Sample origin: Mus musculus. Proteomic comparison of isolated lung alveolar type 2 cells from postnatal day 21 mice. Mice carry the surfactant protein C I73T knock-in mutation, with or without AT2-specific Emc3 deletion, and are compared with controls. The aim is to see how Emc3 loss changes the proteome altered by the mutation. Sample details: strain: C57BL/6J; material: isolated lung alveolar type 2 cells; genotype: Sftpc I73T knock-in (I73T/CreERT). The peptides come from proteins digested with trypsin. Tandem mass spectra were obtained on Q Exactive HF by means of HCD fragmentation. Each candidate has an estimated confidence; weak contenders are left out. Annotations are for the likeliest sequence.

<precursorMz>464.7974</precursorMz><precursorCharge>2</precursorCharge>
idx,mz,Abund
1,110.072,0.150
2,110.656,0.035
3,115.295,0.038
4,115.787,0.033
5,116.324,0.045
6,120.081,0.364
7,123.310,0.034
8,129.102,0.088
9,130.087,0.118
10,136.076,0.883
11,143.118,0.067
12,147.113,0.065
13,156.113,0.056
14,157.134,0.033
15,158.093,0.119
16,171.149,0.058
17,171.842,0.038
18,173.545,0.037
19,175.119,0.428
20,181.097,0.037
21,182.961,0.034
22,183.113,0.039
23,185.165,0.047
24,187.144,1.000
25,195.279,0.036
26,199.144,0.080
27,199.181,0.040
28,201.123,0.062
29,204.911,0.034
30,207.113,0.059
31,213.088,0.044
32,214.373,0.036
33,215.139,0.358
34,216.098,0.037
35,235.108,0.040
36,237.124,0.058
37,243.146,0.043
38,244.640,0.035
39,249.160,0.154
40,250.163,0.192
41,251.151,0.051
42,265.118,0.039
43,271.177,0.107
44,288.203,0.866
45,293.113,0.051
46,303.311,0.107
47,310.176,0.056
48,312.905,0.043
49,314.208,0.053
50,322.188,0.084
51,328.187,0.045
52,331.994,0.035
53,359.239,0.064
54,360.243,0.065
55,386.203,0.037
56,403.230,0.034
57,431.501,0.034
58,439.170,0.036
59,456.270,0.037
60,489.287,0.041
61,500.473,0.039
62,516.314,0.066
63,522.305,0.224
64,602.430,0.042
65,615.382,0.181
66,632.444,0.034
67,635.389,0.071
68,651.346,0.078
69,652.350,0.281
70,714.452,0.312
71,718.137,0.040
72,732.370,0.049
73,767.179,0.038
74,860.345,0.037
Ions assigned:
y1: 175.119
y2: 288.203
y3: 403.230
y4: 516.314
y5: 615.382
y6: 714.452
b2: 215.139
b3: 314.208
y1-NH3: 158.093
y2-NH3: 271.177
y3-NH3: 386.203
a2: 187.144
internal VV-CO: 171.149
internal VV: 199.144
internal VLD: 328.187
Leading candidate: TLVVLDIR (0.99)
Modified residues: none; Theoretical neutral mass: 927.5753 Da; Precursor mass error: +5.3 ppm; Explained intensity: 44%; Bond coverage: 6 of 7; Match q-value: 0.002; Protein match: Centrosomal protein of 78 kDa (Cep78, Q6IRU7); Residues: 290-297; Organism: Mus musculus; Residues the ladder does not order: T1-L2